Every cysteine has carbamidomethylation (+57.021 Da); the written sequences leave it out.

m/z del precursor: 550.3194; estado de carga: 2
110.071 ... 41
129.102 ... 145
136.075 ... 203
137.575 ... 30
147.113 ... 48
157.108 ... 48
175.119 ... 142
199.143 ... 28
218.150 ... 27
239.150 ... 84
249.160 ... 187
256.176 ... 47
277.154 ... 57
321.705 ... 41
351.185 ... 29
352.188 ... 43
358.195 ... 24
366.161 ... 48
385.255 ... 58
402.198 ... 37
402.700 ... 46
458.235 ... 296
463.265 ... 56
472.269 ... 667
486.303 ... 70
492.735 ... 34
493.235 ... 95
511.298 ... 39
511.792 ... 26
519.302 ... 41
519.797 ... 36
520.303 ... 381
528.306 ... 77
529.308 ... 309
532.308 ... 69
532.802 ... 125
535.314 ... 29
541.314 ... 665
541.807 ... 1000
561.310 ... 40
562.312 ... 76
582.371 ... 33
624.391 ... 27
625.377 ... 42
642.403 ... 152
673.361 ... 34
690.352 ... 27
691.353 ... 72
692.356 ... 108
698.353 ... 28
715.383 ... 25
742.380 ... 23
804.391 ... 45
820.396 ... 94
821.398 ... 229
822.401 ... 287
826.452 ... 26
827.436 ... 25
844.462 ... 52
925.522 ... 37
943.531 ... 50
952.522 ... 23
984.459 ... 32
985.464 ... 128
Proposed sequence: VRSDTRPLR
Conf.: 95%
Alternative assignments: none in contention
Modifications: none | Chemical formula: C45H82N18O14 | Error: -1.4 ppm | Bonds covered: 4 of 8 | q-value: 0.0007 | Protein: Mitochondrial fission regulator 1-like (MTFR1L, Q9H019) | Position in protein: 79-87 | Precursor neutral mass: 1098.624 Da | Stretches of unproven order: V1-R2, S3-D4, T5-R6, P7-L8
Peak annotations: y1-H2O+ = 157.108; y1+ = 175.119; b2-NH3+ = 239.150; b2+ = 256.176; y5++ = 321.705; b6++ = 358.195; y3+ = 385.255; b4+ = 458.235; b8++ = 463.265; p-H2O++ = 541.314; p-NH3++ = 541.807; y5-H2O+ = 624.391; y5-NH3+ = 625.377; y5+ = 642.403; b6-NH3+ = 698.353; b6+ = 715.383; y7-H2O+ = 826.452; y7-NH3+ = 827.436; y7+ = 844.462; b8+ = 925.522

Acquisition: Biological source: Homo sapiens. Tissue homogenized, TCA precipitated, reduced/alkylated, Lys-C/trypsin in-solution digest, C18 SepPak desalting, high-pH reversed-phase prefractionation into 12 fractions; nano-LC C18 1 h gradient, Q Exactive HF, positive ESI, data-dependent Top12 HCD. Peptides were generated by digestion with trypsin. Peptide fragmentation: HCD.